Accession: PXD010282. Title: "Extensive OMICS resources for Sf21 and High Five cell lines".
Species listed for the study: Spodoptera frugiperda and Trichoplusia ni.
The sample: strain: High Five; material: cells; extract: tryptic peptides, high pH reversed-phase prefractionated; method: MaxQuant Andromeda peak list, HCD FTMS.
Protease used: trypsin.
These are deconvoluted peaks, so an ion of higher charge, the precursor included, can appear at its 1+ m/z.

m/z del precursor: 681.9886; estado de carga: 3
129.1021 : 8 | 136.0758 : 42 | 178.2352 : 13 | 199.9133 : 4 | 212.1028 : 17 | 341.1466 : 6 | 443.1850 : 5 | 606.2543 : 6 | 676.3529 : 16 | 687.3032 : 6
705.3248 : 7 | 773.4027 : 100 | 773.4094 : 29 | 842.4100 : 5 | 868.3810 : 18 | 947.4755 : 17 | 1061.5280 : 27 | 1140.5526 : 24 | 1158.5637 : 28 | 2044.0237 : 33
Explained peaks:
  129.10 a2
  136.08 Y immonium
  212.10 int PN
  676.35 y6
  705.32 b8-18
  773.40 y7
  842.41 y8-18
  868.38 b9-18
  947.48 y9
  1061.53 y10
  1140.55 y11-18
  1158.56 y11
What it could be:
- VGTYSAGSYPNSSPSEELAK (probable, 90%)
Modifications: none
Chemical formula: C88H134N22O34
Theoretical neutral mass: 2042.9433 Da
Precursor mass error: +0.3 ppm
Backbone bonds with an ion: 5 of 19
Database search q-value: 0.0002
Organism: Trichoplusia ni
Observed mass: 2042.944 Da
Order taken from the database: V1-Y9, S15-K20